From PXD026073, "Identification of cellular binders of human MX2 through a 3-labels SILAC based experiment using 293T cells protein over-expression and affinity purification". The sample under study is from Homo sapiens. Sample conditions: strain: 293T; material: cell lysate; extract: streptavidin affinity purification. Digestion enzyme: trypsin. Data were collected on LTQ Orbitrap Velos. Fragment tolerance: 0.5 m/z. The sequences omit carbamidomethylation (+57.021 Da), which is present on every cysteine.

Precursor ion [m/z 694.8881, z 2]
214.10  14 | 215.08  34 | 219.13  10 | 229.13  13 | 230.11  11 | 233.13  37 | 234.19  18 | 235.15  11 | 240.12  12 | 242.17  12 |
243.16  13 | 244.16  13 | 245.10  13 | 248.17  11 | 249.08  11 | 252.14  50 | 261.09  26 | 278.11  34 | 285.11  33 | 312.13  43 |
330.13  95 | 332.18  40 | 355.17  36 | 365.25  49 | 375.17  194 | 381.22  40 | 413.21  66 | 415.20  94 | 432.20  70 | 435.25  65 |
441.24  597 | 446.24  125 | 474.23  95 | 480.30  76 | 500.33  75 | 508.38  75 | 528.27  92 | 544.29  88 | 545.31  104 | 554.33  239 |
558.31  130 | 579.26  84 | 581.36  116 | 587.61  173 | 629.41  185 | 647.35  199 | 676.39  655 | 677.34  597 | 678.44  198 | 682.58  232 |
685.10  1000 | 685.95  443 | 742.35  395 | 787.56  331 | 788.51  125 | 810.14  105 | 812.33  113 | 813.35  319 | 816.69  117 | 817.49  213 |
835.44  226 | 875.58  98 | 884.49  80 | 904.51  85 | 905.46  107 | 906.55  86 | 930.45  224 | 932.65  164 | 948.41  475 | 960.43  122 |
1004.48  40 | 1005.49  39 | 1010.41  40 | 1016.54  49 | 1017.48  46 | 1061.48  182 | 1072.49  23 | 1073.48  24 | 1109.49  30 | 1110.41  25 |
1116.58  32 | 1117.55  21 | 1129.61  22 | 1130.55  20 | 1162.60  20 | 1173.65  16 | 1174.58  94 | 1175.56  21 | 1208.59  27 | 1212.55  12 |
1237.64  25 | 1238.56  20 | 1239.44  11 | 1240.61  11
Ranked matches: {"TLITFAGMIPYR(+6.02)": "99%"}
Formula: C59[13C]6H103N15O16S; Calculated monoisotopic mass: 1387.7629 Da; Error: -0.9 ppm; Cleavages seen: 8 of 11; Protein: Nuclear pore complex protein Nup93 (NUP93, Q8N1F7); Species: Homo sapiens
Labelled peaks:
  676.39 a(7)
  441.24 y(3)
  948.41 b(9)
  742.35 y(6)
  813.35 y(7)
  554.33 y(4)
  835.44 b(8)
  930.45 b(9)-H2O
  647.35 b(6)
  629.41 b(6)-H2O
  1061.48 y(9)
  558.31 b(5)-H2O
  960.43 y(8)
  1174.58 y(10)
  215.08 b(2)
  1208.59 b(11)
  1175.56 y(10) M+1